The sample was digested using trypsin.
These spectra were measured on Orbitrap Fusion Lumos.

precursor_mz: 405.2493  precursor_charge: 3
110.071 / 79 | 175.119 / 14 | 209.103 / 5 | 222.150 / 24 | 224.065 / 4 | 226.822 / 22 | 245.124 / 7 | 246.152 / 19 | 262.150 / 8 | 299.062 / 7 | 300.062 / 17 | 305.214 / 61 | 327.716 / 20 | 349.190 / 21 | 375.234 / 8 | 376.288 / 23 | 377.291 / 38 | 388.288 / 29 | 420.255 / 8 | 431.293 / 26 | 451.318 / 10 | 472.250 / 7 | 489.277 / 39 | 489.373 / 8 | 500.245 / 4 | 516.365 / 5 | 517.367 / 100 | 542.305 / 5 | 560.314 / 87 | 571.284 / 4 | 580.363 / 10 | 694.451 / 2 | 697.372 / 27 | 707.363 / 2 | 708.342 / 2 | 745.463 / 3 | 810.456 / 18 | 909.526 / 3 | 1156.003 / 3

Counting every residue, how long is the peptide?
Its length is 8 residues.

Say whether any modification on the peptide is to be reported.
Yes (a TMTpro tag on the N-terminus).

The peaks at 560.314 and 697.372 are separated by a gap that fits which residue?
The spacing comes out at 137.058. That corresponds to histidine (H), residue mass 137.059.

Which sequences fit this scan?
(+304.21)-VLHANISR
Probability: 99%

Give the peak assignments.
{"imm(H)": 110.071, "y1": 175.119, "int HA": 209.103, "y2-NH3": 245.124, "y2": 262.150, "tag ion": 305.214, "b3++": 327.716, "y6++": 349.190, "y3": 375.234, "a1": 376.288, "b5++": 420.255, "y4-NH3": 472.250, "y4": 489.277, "a2": 489.373, "b2": 517.367, "y5-H2O": 542.305, "y5": 560.314, "y6": 697.372, "y7": 810.456}

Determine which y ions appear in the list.
y1, y2, y3, y4, y5, y6 and y7.